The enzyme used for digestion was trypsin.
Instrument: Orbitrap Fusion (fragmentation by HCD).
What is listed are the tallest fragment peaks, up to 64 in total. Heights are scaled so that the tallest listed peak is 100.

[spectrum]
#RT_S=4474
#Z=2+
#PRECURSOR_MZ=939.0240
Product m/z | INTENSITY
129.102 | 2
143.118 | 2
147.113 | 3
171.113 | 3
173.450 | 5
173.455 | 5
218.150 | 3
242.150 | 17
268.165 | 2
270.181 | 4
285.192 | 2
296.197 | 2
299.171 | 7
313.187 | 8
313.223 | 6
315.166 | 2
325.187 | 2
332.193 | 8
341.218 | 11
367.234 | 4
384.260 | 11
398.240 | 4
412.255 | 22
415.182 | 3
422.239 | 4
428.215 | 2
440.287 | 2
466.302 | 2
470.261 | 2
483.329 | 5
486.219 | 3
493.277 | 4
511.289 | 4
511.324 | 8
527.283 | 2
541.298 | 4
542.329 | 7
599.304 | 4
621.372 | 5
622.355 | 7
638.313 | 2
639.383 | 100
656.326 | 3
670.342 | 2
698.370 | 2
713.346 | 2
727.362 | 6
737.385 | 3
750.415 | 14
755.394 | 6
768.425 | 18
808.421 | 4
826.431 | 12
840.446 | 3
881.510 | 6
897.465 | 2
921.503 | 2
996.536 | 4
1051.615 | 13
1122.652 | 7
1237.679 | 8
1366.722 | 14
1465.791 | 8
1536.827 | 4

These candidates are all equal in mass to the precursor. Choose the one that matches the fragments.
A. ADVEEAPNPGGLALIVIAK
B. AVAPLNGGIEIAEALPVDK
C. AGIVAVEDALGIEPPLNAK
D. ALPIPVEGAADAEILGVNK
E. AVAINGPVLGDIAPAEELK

C
The counts of b and y ions that match are 3 for A, 3 for B, 20 for C, 1 for D and 3 for E.

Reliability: very high
Fragment annotation: 147.113 = y1, 218.150 = y2, 332.193 = y3, 542.329 = y5, 639.383 = y6, 768.425 = y7, 881.510 = y8, 1051.615 = y10, 1122.652 = y11, 1237.679 = y12, 1366.722 = y13, 1465.791 = y14, 1536.827 = y15, 242.150 = b3, 341.218 = b4, 412.255 = b5, 511.324 = b6, 755.394 = b8, 826.431 = b9, 996.536 = b11, 129.102 = y1-18, 315.166 = y3-17, 750.415 = y7-18, 622.355 = b7-18, 737.385 = b8-18, 808.421 = b9-18, 921.503 = b10-18, 313.223 = a4, 384.260 = a5, 483.329 = a6, 143.118 = int GI-28, 171.113 = int GI, 270.181 = int GIV, 299.171 = int LNA, 325.187 = int PLN, 415.182 = int AVED, 422.239 = int PPLN, 493.277 = int PPLNA